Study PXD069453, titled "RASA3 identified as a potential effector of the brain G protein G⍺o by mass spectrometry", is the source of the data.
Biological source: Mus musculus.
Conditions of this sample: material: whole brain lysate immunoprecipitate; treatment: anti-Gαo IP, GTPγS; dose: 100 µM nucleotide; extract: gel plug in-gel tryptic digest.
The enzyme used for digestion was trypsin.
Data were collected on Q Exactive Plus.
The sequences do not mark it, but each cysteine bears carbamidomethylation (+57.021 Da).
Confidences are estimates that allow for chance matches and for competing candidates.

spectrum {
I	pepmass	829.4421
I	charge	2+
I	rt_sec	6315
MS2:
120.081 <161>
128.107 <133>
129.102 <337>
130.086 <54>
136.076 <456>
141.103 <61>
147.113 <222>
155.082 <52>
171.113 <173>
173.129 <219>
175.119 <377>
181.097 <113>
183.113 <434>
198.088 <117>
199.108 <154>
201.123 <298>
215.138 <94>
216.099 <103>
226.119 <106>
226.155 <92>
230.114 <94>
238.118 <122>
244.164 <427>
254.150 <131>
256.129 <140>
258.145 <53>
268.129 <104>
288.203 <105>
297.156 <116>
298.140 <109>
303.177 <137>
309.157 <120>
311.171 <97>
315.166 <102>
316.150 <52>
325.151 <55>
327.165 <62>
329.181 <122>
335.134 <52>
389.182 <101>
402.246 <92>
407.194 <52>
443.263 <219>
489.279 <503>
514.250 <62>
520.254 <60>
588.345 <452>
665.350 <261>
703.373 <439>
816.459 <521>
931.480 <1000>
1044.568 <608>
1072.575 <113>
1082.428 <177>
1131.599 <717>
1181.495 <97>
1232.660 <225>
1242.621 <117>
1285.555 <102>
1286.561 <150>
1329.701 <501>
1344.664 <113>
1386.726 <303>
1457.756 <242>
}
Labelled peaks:
y1	175.119
y2	303.177
y3	402.246
y4	489.279
y5	588.345
y6	703.373
y7	816.459
y8	931.480
y9	1044.568
y10	1131.599
y11	1232.660
y12	1329.701
y12++	665.350
y13	1386.726
y14	1457.756
b2	201.123
b4	329.181
b2-H2O	183.113
b3-H2O	254.150
b4-H2O	311.171
a2	173.129
a3	244.164
internal GP	155.082
internal PT-CO	171.113
internal PT-H2O	181.097
internal PT	199.108
internal AGP	226.119
internal TAG	230.114
internal GPT-H2O	238.118
internal GPT	256.129
internal SVQ-H2O	297.156
internal SLD-H2O	298.140
internal SVQ	315.166
internal SLD	316.150
internal TAGP	327.165
internal PTSLD	514.250
Peptide: VTAGPTSLDLDVSVQR
Probability correct: 99%
Modified residues: none | Molecular formula: C70H120N20O26 | Precursor mass error: +0.8 ppm | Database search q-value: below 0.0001 | Protein's organism: Mus musculus | Stretches of unproven order: V1-T2